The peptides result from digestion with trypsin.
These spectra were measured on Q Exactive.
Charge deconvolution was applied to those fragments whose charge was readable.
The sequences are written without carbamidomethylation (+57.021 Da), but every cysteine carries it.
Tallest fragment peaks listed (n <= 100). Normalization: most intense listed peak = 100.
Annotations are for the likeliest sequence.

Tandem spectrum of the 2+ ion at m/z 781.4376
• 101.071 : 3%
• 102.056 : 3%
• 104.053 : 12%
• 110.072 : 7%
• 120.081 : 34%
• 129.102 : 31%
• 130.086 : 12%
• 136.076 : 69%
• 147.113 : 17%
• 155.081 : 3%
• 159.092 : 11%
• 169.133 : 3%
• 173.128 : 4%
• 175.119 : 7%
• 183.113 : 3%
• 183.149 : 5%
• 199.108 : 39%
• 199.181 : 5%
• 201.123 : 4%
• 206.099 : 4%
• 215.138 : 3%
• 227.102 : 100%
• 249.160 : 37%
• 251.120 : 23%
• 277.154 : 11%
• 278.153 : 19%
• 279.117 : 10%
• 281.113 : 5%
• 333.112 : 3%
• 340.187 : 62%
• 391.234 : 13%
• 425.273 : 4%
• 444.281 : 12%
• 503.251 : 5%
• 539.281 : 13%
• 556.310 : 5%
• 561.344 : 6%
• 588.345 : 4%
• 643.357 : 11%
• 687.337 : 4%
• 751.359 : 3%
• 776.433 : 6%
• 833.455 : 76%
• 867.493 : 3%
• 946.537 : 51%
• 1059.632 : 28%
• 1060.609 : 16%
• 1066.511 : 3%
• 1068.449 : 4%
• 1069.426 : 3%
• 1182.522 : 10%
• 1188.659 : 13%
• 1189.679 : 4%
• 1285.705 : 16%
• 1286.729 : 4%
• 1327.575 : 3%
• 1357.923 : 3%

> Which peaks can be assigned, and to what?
{"102.056": "Imm-E", "104.053": "Imm-M", "129.102": "y1-H2O", "130.086": "y1-NH3", "136.076": "Imm-Y", "147.113": "y1", "199.108": "int. PE-CO", "227.102": "int. PE", "249.160": "a2", "277.154": "b2", "278.153": "y2", "340.187": "int. LPE", "391.234": "y3", "503.251": "b4", "561.344": "y5", "643.357": "y12++", "776.433": "y7", "833.455": "y8", "946.537": "y9", "1059.632": "y10", "1188.659": "y11", "1285.705": "y12"}

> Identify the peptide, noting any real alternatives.
YLPELLGNTGLLMK
Confidence in the match: 99%

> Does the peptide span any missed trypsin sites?
No site was missed.

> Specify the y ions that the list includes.
y1, y2, y3, y5, y7, y8, y9, y10, y11 and y12.

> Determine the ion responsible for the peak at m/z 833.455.
Ion: y8. m/z: 833.455. Corresponds to the last 8 residues (GNTGLLMK), charge 1+.

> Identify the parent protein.
HEAT repeat-containing protein 6 (HEATR6, Q6AI08), residues 157 to 170.